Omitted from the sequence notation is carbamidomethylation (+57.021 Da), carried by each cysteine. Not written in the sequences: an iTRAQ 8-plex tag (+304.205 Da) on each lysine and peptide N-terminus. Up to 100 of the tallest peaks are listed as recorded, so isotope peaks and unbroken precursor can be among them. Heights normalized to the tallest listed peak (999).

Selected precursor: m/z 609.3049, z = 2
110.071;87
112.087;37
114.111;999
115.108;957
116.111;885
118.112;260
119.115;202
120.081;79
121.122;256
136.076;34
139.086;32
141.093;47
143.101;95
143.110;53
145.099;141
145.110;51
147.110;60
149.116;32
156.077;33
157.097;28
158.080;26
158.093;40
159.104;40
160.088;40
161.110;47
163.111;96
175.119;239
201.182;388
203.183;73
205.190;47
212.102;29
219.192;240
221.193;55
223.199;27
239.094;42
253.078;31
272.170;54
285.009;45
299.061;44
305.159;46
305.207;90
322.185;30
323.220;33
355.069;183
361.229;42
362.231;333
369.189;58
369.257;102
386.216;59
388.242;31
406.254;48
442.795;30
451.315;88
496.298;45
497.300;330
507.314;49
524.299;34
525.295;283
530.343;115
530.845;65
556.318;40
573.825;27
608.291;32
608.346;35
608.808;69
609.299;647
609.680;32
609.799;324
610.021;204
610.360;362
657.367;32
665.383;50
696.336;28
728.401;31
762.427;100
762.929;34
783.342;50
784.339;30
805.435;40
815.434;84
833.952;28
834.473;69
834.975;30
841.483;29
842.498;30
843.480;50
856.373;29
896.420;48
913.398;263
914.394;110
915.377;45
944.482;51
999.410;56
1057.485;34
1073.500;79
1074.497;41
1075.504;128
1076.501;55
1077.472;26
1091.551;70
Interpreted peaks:
y1: 175.119
y2: 322.185
y6: 856.373
b1: 362.231
b4: 783.342
b5: 896.420
y1-NH3: 158.093
y2-NH3: 305.159
precursor 2+: 609.299
immonium R-NH3: 112.087
reporter ion: 114.111
reporter ion: 115.108
reporter ion: 116.111
reporter ion: 118.112
reporter ion: 119.115
reporter ion: 121.122
precursor 2+ isotope: 609.799
b4 isotope: 784.339
Candidate: GCCTIFR
Est. probability: 0.90
Mods: only the fixed ones; Explained intensity: 47%; Source protein: UPAR/Ly6 domain-containing protein (C7M84_006938, A0A3R7QCM5); Protein positions: 60-66; Residues the ladder does not order: C2-T4

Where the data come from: Biological source: Penaeus vannamei. Shrimp (Penaeus vannamei) were injected with dsRNA against interferon regulatory factor (PvIRF) or control EGFP dsRNA, then infected with white spot syndrome virus 12 h later. Hepatopancreas was collected 12 h after infection, pooled into three subgroups per group, and profiled by iTRAQ quantitative proteomics. Experimental condition: material: hepatopancreas; treatment: white spot syndrome virus infection; time: 12 h post infection. The proteins underwent trypsin digestion. Instrument: Q Exactive HF.